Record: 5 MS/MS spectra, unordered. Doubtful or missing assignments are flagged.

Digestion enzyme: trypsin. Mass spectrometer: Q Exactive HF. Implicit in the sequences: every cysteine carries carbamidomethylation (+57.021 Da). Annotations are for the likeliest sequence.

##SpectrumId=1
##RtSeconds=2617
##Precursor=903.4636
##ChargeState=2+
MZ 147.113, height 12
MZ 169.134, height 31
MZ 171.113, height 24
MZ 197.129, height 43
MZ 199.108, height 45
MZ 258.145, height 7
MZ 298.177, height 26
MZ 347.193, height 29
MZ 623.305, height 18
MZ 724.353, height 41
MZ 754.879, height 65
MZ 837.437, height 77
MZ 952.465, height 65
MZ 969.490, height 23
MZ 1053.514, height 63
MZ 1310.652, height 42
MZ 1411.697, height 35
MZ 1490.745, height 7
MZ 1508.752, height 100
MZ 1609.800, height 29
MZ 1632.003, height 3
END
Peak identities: 147.113 = y1, 347.193 = y3, 623.305 = y5, 724.353 = y6, 837.437 = y7, 952.465 = y8, 1053.514 = y9, 1310.652 = y12, 1411.697 = y13, 1508.752 = y14, 754.879 = y14^2, 1609.800 = y15, 197.129 = b2, 298.177 = b3, 969.490 = b10, 258.145 = y2-H2O, 1490.745 = y14-H2O, 169.134 = a2, 171.113 = internal-PT-CO, 199.108 = internal-PT
First choice: VPTPTGSLTDLTFQ[Deamidated]AEK
Confidence: 98%
Alternatives: none
Formula: C80H128N18O29
Monoisotopic mass: 1804.9095 Da
Cleavages seen: 11 of 16
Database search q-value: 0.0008

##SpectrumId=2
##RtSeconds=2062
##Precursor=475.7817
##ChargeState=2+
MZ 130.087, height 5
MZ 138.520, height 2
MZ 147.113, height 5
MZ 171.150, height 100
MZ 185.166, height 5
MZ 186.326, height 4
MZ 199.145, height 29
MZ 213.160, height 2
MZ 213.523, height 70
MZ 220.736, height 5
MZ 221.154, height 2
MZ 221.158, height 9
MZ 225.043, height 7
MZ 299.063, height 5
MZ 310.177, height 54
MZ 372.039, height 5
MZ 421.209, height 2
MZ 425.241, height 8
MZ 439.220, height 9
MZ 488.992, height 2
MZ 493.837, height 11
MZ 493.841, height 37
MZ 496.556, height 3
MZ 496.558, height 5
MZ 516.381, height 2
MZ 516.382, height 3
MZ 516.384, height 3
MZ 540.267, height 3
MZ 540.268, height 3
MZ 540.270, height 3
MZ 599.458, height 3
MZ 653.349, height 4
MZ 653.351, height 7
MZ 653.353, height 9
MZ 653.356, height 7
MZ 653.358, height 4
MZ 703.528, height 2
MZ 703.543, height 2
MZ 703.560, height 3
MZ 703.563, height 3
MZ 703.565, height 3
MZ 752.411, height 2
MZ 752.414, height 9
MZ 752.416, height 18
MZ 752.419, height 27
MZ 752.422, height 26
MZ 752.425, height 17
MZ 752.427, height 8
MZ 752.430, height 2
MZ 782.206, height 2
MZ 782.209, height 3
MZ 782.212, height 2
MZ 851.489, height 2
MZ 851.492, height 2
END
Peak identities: 147.113 = y1, 310.177 = y2, 439.220 = y3, 540.267 = y4, 653.351 = y5, 752.419 = y6, 851.489 = y7, 199.145 = b2, 130.087 = y1-NH3, 421.209 = y3-H2O, 171.150 = a2, 185.166 = internal-VL-CO, 213.160 = internal-VL
First choice: VVVLTQ[Deamidated]YK
Confidence: 99%
Alternatives: none
Formula: C45H75N9O13
Monoisotopic mass: 949.5484 Da
Cleavages seen: 7 of 7
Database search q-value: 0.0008

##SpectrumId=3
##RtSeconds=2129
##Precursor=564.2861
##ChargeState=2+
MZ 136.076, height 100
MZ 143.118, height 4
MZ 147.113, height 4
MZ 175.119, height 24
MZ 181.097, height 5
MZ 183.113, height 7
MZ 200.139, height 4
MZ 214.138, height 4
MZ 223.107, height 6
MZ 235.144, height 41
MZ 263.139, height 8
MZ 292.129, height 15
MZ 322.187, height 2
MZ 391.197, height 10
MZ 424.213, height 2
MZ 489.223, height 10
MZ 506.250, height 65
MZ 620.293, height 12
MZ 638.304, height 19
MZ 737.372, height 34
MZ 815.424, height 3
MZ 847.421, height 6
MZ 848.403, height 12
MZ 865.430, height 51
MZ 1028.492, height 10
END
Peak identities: 175.119 = y1, 322.187 = y2, 638.304 = y4, 737.372 = y5, 865.430 = y6, 1028.492 = y7, 263.139 = b2, 391.197 = b3, 506.250 = y3-H2O, 620.293 = y4-H2O, 848.403 = y6-NH3, 235.144 = a2, 292.129 = internal-YQ, 136.076 = imm Y
First choice: VYQVNW[Oxidation]FR
Confidence: 75%
Alternatives: none

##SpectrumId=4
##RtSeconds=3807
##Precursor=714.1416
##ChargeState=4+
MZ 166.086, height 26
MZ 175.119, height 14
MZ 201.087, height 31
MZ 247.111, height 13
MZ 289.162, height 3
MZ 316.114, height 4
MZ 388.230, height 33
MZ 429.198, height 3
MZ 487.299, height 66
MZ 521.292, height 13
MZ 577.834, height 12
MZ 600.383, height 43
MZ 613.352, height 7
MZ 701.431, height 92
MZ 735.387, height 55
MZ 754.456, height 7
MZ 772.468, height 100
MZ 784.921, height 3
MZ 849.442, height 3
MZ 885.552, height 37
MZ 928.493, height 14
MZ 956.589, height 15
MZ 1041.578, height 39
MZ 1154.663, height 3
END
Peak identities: 175.119 = y1, 289.162 = y2, 388.230 = y3, 487.299 = y4, 600.383 = y5, 701.431 = y6, 772.468 = y7, 885.552 = y8, 956.589 = y9, 247.111 = b2, 928.493 = b9, 1041.578 = b10, 521.292 = b10^2, 1154.663 = b11, 577.834 = b11^2, 613.352 = b12^2, 735.387 = b14^2, 784.921 = b15^2, 849.442 = b16^2, 754.456 = y7-H2O, 201.087 = internal-AE, 316.114 = internal-AED, 429.198 = internal-IAED
First choice: VM[Oxidation]QAGKP[Oxidation]LAIIAEDVEAEALATLVVNR
Confidence: 65%
Alternatives: none

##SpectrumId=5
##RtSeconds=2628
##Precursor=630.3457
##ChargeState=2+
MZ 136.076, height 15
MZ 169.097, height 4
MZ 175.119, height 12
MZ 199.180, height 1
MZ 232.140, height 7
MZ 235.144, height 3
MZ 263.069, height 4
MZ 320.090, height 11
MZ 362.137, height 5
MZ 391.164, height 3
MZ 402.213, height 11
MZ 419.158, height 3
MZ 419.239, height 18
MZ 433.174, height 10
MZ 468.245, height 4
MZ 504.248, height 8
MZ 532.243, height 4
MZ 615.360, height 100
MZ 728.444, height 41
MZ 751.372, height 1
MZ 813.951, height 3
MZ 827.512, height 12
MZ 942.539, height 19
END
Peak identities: 175.119 = y1, 419.239 = y3, 615.360 = y5, 728.444 = y6, 827.512 = y7, 942.539 = y8, 433.174 = b4, 532.243 = b5, 402.213 = y3-NH3, 468.245 = b5-CH4SO, 504.248 = a5, 263.069 = internal-M[Oxidation]N[Deamidated], 320.090 = internal-GM[Oxidation]N[Deamidated], 362.137 = internal-M[Oxidation]N[Deamidated]V, 419.158 = internal-GM[Oxidation]N[Deamidated]V
First choice: LGM[Oxidation]N[Deamidated]VIPVPFR
Confidence: 99%
Alternatives: none
Formula: C58H94N14O15S
Monoisotopic mass: 1258.6744 Da
Cleavages seen: 6 of 10
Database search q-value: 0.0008